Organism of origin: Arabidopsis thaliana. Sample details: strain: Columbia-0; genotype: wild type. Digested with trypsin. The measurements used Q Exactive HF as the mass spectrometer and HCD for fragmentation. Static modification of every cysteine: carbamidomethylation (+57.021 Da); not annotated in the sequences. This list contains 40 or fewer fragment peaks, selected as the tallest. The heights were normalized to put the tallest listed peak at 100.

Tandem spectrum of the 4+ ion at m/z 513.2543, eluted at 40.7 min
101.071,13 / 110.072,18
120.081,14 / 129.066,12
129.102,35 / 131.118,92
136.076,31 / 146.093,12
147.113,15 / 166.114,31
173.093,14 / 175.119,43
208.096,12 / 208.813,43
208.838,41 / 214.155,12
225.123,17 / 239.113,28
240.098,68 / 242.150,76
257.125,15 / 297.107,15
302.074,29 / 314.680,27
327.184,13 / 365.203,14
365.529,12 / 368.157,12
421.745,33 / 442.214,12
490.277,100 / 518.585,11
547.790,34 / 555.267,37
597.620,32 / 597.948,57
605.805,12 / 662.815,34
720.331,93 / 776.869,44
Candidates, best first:
#1 LQQQLDDDDHLTPAERR: 0.99
PTMs: none
Chemical formula: C84H136N28O32
Calculated monoisotopic mass: 2048.9875 Da
Explained intensity: 51%
Backbone bonds with an ion: 11 of 16
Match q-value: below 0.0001
Observed mass: 2048.988 Da
Peaks accounted for:
| m/z | ion |
|---|---|
| 101.071 | Q immonium |
| 110.072 | H immonium |
| 166.114 | y(2)++ |
| 175.119 | y(1) |
| 214.155 | a(2) |
| 225.123 | b(2)-NH3 |
| 242.150 | b(2) |
| 257.125 | internal-QQ |
| 314.680 | y(5)++ |
| 327.184 | y(8)+++ |
| 365.203 | y(6)++ |
| 365.529 | y(9)+++ |
| 421.745 | y(7)++ |
| 442.214 | y(11)+++ |
| 490.277 | y(8)++ |
| 547.790 | y(9)++ |
| 662.815 | y(11)++ |
| 720.331 | y(12)++ |
| 776.869 | y(13)++ |